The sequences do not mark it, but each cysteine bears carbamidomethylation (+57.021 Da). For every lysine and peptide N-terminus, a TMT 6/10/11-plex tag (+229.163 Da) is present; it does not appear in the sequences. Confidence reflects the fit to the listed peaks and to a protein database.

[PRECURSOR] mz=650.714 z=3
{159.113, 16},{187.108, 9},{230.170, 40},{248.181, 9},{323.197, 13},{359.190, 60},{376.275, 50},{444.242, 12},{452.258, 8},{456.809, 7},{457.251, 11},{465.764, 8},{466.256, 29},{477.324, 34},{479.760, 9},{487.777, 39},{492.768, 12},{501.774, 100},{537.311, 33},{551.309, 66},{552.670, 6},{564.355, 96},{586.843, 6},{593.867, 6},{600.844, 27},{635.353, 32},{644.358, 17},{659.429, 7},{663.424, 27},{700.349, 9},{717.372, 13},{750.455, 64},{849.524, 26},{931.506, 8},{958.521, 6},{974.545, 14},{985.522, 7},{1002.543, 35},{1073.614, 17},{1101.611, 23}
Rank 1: SREDLTAVVSVSTK (confident, 99%)
PTMs: only the fixed ones
Molecular formula: C78[13C]8H150N20[15N]2O28
Theoretical neutral mass: 1949.1199 Da
Bond coverage: 9 of 13
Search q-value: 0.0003
From protein: Tight junction protein 2 (TJP2, Q9UDY2)
Position in protein: 702-715
Organism: Homo sapiens
Order not fixed by the main ion series: S1-D4, L5-T6
Peaks accounted for: y1 376.275 | y2 477.324 | y3 564.355 | y4 663.424 | y5 750.455 | y6 849.524 | b4 717.372 | b4²⁺ 359.190 | b6 931.506 | b6²⁺ 466.256 | b7 1002.543 | b7²⁺ 501.774 | b8 1101.611 | b8²⁺ 551.309 | b9²⁺ 600.844 | b10²⁺ 644.358 | b4-NH3 700.349 | b6-H2O²⁺ 457.251 | b7-NH3 985.522 | b7-H2O²⁺ 492.768 | b10-H2O²⁺ 635.353 | a7 974.545 | a8 1073.614 | int. VS-CO 159.113 | int. VS 187.108 | intact tag 230.170

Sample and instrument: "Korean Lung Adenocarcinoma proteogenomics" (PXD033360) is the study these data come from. Derived from Homo sapiens. The sample: material: lung tissue; clinical group: never-smoker lung adenocarcinoma without EGFR or ALK alteration; extract: tryptic peptides, high-pH reversed-phase fraction, global proteome; fraction: 20. Cleavage enzyme: trypsin. The mass spectrometer used was Q Exactive, with HCD as the fragmentation method.